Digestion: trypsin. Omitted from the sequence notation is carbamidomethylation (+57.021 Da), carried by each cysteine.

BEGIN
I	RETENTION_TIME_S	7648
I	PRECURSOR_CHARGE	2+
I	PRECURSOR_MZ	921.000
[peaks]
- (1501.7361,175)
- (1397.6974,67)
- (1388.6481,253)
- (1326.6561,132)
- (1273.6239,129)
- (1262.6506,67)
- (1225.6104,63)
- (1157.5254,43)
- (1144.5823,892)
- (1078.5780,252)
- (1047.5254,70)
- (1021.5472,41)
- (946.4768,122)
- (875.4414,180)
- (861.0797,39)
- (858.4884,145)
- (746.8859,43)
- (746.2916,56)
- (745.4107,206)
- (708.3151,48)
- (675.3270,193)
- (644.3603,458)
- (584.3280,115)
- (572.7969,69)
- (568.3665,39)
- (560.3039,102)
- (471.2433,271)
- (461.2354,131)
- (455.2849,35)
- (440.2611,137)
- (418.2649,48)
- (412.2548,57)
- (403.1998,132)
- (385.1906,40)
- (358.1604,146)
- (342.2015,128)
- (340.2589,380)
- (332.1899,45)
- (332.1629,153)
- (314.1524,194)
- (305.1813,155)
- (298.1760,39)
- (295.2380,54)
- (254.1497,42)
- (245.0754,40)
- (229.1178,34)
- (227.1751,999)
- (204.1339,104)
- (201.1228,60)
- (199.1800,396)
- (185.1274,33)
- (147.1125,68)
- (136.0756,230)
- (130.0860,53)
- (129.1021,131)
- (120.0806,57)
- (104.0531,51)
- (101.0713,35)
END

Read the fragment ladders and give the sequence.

A neutral mass of 1839.985 Da follows from the precursor at m/z 921.000 with charge 2+.

We read the y series from the C-terminus, starting from water plus a proton (19.018):
y1 147.1125: +128.0947 = K
y3 332.1899: +185.0774 = maybe A + N, or G + Q; order not shown
y4 461.2354: +129.0455 = E
y5 560.3039: +99.0685 = V
y6 675.3270: +115.0231 = D
y8 875.4414: +200.1144 = maybe L/I + S, or T + V; order not shown
y9 946.4768: +71.0354 = A
y10 1047.5254: +101.0486 = T
y11 1144.5823: +97.0569 = P
y12 1273.6239: +129.0416 = E
y13 1388.6481: +115.0242 = D
y14 1501.7361: +113.0880 = L/I
From the last y ion to the whole peptide (MH+): 339.26 = a stretch of undetermined residues

We read the b series from the N-terminus, starting from a proton (1.007):
b2 227.1751: +226.1678 = possibly L/I + L/I
b3 340.2589: +113.0838 = L/I
b5 568.3665: +228.1076 = maybe D + L/I, or E + V, or M + P; order not shown

These singly charged ions give only part of the sequence: [226.1678]LLDEPTA[200.1144]DVE[185.0774]K. Read L as L or I.

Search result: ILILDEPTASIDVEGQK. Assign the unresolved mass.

IL accounts for the 226.1678 gap (calc. 226.168).
SI accounts for the 200.1144 gap (calc. 200.116).
GQ accounts for the 185.0774 gap (calc. 185.080).
Calculated mass 1839.983 Da; observed 1839.985 Da.

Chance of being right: 98%
Peak annotations:
- 101.0713: imm. Q
- 129.1021: y1-H2O
- 130.0860: y1-NH3
- 147.1125: y1
- 199.1800: a2
- 201.1228: internal SI
- 227.1751: b2
- 229.1178: internal LD
- 245.0754: internal DE
- 332.1899: y3
- 340.2589: b3
- 342.2015: internal ILD
- 358.1604: internal LDE
- 455.2849: internal LILD
- 461.2354: y4
- 471.2433: internal ILDE
- 560.3039: y5
- 568.3665: b5
- 572.7969: y11^2
- 675.3270: y6
- 875.4414: y8
- 946.4768: y9
- 1047.5254: y10
- 1144.5823: y11
- 1273.6239: y12
- 1388.6481: y13
- 1501.7361: y14